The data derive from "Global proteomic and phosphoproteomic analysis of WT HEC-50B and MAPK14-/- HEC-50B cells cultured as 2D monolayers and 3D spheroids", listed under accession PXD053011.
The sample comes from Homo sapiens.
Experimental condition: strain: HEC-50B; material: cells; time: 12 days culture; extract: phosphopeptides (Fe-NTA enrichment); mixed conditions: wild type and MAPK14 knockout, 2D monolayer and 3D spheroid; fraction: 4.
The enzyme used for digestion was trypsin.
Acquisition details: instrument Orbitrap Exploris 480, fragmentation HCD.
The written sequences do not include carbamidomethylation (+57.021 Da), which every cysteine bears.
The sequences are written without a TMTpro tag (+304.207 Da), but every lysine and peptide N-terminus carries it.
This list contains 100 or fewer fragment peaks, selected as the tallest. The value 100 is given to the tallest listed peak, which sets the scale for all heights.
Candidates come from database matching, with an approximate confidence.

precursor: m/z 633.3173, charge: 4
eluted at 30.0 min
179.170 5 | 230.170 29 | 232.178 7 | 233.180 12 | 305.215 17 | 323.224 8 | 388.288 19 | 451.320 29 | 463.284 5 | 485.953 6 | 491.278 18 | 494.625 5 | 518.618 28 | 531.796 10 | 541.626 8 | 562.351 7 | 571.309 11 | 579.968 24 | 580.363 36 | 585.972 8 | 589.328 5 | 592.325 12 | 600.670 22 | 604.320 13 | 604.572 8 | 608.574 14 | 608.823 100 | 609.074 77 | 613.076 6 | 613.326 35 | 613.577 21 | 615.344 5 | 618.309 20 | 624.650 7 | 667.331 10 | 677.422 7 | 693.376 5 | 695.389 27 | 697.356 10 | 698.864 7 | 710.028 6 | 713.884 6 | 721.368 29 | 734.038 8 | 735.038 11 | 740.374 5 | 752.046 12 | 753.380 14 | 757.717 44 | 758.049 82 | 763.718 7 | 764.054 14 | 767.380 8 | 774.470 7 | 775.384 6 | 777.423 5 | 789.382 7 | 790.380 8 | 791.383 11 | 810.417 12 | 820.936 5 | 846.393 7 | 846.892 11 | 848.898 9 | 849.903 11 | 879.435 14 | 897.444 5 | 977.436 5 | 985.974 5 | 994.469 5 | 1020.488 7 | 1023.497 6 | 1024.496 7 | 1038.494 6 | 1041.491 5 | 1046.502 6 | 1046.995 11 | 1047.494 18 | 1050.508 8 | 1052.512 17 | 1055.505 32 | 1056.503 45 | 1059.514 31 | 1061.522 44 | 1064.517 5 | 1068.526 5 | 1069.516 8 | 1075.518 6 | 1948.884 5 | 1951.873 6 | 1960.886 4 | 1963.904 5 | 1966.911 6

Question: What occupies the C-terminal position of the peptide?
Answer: Lysine [K].

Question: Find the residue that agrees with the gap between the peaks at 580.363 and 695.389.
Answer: Observed 115.026, residue mass 115.027, matched to aspartate (D).

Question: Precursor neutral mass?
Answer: Using (m/z − 1.00728) × 4, the mass is 2529.240 Da.

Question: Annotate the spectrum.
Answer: 451.32 y1 | 580.36 y2 | 695.39 y3 | 810.42 y4 | 1020.49 y11++ | 491.28 b2 | 592.33 b3 | 721.37 b4 | 777.42 b8++ | 518.62 b8+++ | 562.35 y2-H2O | 879.44 y5-H3PO4 | 994.47 y6-H3PO4 | 713.88 y7-H3PO4++ | 463.28 a2 | 693.38 a4 | 608.82 parent-H3PO4++++ | 305.22 tag ion | 609.07 parent-H3PO4++++ 13C

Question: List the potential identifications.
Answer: GETEERKDS(ph)DDEK (99%)

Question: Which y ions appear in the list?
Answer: y1, y2, y3, y4 and y11.

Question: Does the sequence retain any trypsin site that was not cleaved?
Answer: Count: 2. Location: after R6 and K7.

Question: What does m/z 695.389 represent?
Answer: That's y3 at m/z 695.389, in other words the last 3 residues (DEK), charge 1+.

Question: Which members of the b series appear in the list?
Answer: b2, b3, b4 and b8.